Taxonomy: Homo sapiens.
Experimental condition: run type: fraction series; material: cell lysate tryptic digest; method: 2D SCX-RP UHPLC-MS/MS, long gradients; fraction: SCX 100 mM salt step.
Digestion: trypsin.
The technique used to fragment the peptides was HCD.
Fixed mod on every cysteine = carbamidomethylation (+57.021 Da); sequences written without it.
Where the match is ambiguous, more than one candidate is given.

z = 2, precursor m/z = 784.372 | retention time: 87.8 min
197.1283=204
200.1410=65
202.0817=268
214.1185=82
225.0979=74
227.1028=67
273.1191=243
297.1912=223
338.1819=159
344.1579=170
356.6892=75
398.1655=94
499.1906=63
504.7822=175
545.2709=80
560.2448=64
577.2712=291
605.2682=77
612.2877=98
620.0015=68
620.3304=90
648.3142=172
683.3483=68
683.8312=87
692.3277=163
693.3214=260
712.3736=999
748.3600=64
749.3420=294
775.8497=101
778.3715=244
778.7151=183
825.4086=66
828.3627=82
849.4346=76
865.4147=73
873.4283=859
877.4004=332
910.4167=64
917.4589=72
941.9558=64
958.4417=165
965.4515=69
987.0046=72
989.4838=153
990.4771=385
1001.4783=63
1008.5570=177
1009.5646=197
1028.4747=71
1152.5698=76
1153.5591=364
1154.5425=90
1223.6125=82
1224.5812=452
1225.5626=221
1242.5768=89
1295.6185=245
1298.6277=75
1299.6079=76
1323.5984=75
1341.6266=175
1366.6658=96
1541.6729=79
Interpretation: SNAAAYLQ(deam)HLCYR
Match probability: 99%
Alternative assignments: none in contention
Modifications: deamidation on Q8; Molecular formula: C68H102N20O21S; Calculated mass: 1566.7249 Da; Explained intensity: 35%; Bonds covered: 8 of 12; Protein: Catenin delta-1 (CTNND1, O60716); Location: 384-396; Order not shown by the fragments: S1-N2, H9-C11, Y12-R13
Peak labels: b2 = 202.0817, int AAA = 214.1185, b3 = 273.1191, y2 = 338.1819, b4 = 344.1579, b5-NH3 = 398.1655, b6-H2O = 560.2448, y8^2 = 577.2712, y10^2 = 648.3142, y11^2 = 683.8312, y5 = 748.3600, precursor-NH3^2 = 775.8497, y6 = 877.4004, y7 = 990.4771, y8 = 1153.5591, y9 = 1224.5812, y10 = 1295.6185, y11 = 1366.6658